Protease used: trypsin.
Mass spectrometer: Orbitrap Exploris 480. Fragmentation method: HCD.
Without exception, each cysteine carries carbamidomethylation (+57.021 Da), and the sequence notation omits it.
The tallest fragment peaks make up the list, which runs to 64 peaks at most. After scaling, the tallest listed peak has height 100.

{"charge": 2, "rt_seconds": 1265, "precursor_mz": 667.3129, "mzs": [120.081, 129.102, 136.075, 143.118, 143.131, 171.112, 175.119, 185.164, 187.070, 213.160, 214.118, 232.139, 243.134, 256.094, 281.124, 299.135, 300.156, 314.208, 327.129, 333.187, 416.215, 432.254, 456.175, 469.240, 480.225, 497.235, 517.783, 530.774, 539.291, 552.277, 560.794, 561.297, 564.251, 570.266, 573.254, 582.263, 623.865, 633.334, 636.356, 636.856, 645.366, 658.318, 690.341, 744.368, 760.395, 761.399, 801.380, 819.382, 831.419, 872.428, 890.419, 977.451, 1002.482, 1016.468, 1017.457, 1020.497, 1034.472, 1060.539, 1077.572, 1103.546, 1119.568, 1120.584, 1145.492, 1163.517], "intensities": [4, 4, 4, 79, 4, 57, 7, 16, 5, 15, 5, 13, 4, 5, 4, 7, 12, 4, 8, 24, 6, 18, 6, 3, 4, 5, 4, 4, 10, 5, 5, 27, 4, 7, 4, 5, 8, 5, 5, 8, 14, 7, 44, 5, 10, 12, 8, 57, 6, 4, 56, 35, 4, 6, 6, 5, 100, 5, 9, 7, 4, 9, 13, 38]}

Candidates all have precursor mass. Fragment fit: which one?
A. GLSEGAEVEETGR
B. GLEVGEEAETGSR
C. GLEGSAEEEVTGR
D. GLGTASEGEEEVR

C, sequence GLEGSAEEEVTGR.

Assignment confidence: 0.99
Interpreted peaks:
1034.472 → y10
143.118 → a2
819.382 → y7
171.112 → b2
890.419 → y8
690.341 → y6
1163.517 → y11
977.451 → y9
561.297 → y5
333.187 → y3
432.254 → y4
232.139 → y2
300.156 → b3
175.119 → y1
1016.468 → y10-H2O
187.070 → internal-EG
582.263 → y11^2+
497.235 → b6-H2O
480.225 → y9-H2O^2+
573.254 → y11-H2O^2+
243.134 → internal-LE